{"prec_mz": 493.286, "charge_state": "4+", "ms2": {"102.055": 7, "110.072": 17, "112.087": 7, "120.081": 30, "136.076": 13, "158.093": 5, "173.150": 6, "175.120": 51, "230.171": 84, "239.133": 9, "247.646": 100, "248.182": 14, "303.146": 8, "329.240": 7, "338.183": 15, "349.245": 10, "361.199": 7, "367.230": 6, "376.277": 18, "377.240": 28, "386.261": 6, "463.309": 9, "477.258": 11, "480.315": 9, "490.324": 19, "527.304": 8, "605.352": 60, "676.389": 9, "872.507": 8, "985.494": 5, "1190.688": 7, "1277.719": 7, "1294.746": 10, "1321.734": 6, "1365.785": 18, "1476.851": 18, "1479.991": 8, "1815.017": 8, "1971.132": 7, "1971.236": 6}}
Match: [TMT6plex]-FLDASGAK[TMT6plex]LDYRR
Certainty: almost certain, 99%
PTMs: a TMT 6/10/11-plex tag on the N-terminus and a TMT 6/10/11-plex tag on K8
Calculated mass: 1969.1151 Da
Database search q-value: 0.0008
Observed mass: 1969.115 Da
Order not shown by the fragments: S5-D10, Y11-R12
What each peak is: Imm-R-NH3 = 112.087; Imm-F = 120.081; Imm-Y = 136.076; y1-NH3 = 158.093; y1 = 175.120; whole tag = 230.171; y3-NH3²⁺ = 239.133; y3²⁺ = 247.646; a1 = 349.245; b1 = 377.240; y3-NH3 = 477.258; b2 = 490.324; b3 = 605.352; b4 = 676.389; y8-NH3 = 1190.688; y9-NH3 = 1277.719; y9 = 1294.746; y10 = 1365.785; b10 = 1476.851

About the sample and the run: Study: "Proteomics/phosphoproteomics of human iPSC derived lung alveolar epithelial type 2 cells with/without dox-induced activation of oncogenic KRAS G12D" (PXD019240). The sample under study is from Homo sapiens. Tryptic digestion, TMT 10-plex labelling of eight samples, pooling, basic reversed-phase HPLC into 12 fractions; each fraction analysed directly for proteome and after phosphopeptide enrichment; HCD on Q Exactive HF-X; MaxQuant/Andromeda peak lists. Sample conditions: strain: iPSC line with NKX2-1 GFP and SFTPC tdTomato reporters; material: iPSC-derived alveolar epithelial type 2 cells; genotype: doxycycline-inducible KRAS G12D in AAVS1; extract: whole proteome; tmt mix: doxycycline vs vehicle. Protein digestion was performed with trypsin. MS/MS acquired on Q Exactive HF-X. Where isotope peaks gave a fragment's charge, it was converted to its singly charged m/z.